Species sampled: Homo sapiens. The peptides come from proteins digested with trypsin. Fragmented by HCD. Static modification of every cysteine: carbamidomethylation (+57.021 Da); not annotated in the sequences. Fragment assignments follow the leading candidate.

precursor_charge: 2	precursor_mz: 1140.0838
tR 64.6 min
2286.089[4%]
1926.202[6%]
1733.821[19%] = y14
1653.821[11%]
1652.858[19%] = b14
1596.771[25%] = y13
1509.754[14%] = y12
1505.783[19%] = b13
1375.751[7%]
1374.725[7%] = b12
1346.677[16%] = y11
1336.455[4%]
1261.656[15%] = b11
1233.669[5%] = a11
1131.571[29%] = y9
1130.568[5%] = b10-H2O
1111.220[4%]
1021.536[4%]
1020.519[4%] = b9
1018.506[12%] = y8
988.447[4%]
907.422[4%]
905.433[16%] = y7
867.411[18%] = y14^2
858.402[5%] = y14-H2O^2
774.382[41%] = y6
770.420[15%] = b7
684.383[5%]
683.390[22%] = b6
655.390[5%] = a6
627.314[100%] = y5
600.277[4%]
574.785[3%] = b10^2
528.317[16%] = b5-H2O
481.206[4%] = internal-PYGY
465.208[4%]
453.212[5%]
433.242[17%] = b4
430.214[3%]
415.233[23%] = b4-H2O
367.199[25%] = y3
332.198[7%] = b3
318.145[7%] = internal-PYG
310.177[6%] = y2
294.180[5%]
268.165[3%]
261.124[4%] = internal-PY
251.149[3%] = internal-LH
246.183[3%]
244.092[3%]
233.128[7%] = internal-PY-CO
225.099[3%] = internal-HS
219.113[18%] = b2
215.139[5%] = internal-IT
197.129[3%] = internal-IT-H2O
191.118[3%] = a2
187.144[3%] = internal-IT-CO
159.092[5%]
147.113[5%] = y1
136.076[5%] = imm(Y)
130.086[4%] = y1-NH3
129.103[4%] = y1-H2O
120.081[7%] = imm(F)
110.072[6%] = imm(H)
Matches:
#1 AFITLHSYSQLLMFPYGYK (99%)
Molecular formula: C111H159N23O27S
Cleavages seen: 16 of 18
Protein match: Carboxypeptidase A2 (CPA2, P48052)
Protein positions: 301-319
Taxon: Homo sapiens
Observed mass: 2278.153 Da
Order taken from the database: A1-F2, P15-Y16